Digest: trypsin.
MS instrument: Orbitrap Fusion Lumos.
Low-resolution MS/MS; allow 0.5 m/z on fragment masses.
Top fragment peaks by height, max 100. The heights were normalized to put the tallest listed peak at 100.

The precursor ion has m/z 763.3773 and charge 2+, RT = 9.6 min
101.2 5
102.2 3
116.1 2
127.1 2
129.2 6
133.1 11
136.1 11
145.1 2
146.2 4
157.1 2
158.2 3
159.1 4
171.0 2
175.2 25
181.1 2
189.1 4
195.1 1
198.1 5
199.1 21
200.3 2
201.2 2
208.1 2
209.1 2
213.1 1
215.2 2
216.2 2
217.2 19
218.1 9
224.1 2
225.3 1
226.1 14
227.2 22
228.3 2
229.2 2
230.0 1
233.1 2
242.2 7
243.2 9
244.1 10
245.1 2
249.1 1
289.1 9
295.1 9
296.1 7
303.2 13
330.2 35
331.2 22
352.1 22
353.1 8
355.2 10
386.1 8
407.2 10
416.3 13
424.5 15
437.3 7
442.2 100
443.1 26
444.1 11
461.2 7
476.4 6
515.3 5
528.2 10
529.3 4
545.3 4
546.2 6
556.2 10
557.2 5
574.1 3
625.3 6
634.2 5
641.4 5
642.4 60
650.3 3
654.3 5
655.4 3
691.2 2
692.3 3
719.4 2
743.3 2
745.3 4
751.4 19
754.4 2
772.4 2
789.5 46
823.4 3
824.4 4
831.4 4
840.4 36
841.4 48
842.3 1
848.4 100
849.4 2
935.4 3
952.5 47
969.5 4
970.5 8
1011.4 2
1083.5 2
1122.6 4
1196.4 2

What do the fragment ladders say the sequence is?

Precursor m/z = 763.3773, charge = 2+, neutral mass = 1524.740 Da.

Start at 19.018 (water plus a proton) and follow the y series from the C-terminus:
y1 175.2: +156.2 = R
y2 303.2: +128.0 = K/Q
y3 416.3: +113.1 = L/I
y4 545.3: +129.0 = E
y5 642.4: +97.1 = P
y6 789.5: +147.1 = F
y7 952.5: +163.0 = Y
y9 1122.6: +170.1 = a gap consistent with A + V, or G + L/I
Subtracting the last y ion from MH+: 403.1 = a gap, not read here

b-ion series, N-terminus onward, starting at 1.007 (a proton):
b2 244.1: +243.1 = a gap consistent with D + K/Q, or E + N, or G + W, or R + S
b4 461.2: +217.1 = a gap consistent with C(+57.02) + G
b5 574.1: +112.9 = L/I

Between the cleavages of b 244.1 and y 1122.6, by the precursor mass: 160.1 = C(+57.02)
Between the cleavages of b 461.2 and y 1122.6, by the precursor mass: 57.0 = G

The steps fix [243.1 Da]C[+57.0215]GLYFPEL(K/Q)R, where a mass stands for residues that they leave open. I and L are not distinguished.

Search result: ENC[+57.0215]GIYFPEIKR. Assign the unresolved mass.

- EN: calculated 243.086, observed 243.1
The whole peptide comes to 1524.739 Da, against 1524.740 measured.

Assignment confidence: very high, 99%
Fragment annotation:
  136.1 immonium Y
  157.1 y1-H2O
  158.2 y1-NH3
  175.2 y1
  226.1 b2-H2O
  244.1 b2
  303.2 y2
  386.1 b3-H2O
  416.3 y3
  461.2 b4
  528.2 y4-NH3
  529.3 y4-NH3 iso1
  545.3 y4
  546.2 a5
  556.2 b5-H2O
  574.1 b5
  625.3 y5-NH3
  642.4 y5
  754.4 prec-H2O 2+
  772.4 y6-NH3
  789.5 y6
  952.5 y7
  1122.6 y9